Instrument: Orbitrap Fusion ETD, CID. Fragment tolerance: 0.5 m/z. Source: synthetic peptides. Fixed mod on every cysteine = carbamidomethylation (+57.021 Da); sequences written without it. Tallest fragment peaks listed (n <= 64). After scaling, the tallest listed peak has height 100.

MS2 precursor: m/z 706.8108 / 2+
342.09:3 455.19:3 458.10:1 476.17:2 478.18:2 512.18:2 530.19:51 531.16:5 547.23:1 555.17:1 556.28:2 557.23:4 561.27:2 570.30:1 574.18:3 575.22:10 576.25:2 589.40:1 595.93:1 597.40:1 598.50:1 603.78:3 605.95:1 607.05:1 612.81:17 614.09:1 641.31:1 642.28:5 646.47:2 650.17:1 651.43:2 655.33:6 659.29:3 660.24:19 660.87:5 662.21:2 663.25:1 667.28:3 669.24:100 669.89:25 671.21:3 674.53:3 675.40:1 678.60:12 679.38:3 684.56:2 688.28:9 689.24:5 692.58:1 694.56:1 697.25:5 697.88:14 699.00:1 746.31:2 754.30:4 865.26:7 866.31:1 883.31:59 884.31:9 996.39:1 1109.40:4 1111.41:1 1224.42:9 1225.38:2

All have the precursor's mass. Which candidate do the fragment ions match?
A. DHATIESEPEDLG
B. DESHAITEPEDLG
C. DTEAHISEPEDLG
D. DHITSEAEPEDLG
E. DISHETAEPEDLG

Best fit: C
Matching the b and y ions to the spectrum gives 11 for A, 9 for B, 13 for C, 10 for D and 10 for E.

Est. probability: 99%
What each peak is:
| m/z | ion |
|---|---|
| 512.18 | y5-H2O |
| 530.19 | y5 |
| 531.16 | y5 13C |
| 612.81 | b11++ |
| 659.29 | y6 |
| 660.24 | b12-H2O++ |
| 667.28 | b6 |
| 669.24 | b12++ |
| 697.88 | precursor-H2O++ |
| 754.30 | b7 |
| 865.26 | b8-H2O |
| 866.31 | b8-H2O 13C |
| 883.31 | b8 |
| 884.31 | b8 13C |
| 1109.40 | b10 |
| 1224.42 | b11 |
| 1225.38 | b11 13C |